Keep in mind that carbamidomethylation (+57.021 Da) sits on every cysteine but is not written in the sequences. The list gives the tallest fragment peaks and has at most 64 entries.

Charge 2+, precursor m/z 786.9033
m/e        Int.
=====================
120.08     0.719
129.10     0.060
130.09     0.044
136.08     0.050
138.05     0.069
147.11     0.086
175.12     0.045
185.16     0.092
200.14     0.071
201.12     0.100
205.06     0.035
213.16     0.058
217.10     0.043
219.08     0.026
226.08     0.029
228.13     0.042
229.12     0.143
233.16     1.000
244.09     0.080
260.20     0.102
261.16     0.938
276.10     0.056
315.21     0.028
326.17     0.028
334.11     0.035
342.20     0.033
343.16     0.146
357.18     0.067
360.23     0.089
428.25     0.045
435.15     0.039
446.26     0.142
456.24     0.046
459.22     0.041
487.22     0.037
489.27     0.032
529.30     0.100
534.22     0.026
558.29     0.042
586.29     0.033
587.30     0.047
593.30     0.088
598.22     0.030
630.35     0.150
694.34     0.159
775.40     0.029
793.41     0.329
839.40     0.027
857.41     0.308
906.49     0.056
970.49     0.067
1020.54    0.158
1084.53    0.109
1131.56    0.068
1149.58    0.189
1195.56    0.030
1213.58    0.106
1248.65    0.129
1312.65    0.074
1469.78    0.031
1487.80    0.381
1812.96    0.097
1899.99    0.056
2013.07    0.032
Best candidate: FLVENIYTM(+15.99)GELK, 99%
Molecular formula: C72H113N15O22S
Calculated mass: 1571.7905 Da
Error: +1.0 ppm
Intensity explained: 84%
Bond coverage: 10 of 12
Stretches of unproven order: F1-L2, G10-E11
Annotated peaks: a2+ (233.16), b2+ (261.16), imm. F (120.08), y7-CH4SO+ (793.41), y7+ (857.41), y10-CH4SO+ (1149.58), y6+ (694.34), y9-CH4SO+ (1020.54), y6-CH4SO+ (630.35), VEN internal (343.16), VE internal (229.12), y4+ (446.26), y11-CH4SO+ (1248.65), y9+ (1084.53), y10+ (1213.58), y2+ (260.20), VE-CO internal (201.12), y5-CH4SO+ (529.30), LV-CO internal (185.16), b3+ (360.23), y5+ (593.30), y1+ (147.11), EN internal (244.09), y11+ (1312.65), NI-CO internal (200.14), ENI internal (357.18), y8+ (970.49), y1-H2O+ (129.10), LV internal (213.16), y8-CH4SO+ (906.49), imm. Y (136.08), LVEN internal (456.24), y4-H2O+ (428.25), y1-NH3+ (130.09), NI internal (228.13), TM(+15.99)GE internal (435.15), M(+15.99)G internal (205.06), M(+15.99)GE internal (334.11), b5-NH3+ (586.29), LVE internal (342.20), b4+ (489.27), y10-H2O+ (1195.56), EN-H2O internal (226.08), y7-H2O+ (839.40)

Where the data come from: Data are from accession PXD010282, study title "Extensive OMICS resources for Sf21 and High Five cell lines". Species in the dataset: Spodoptera frugiperda and Trichoplusia ni. Enzymatic digestion was performed using trypsin. Fragment m/z values are singly charged equivalents where a charge could be assigned, and as recorded otherwise.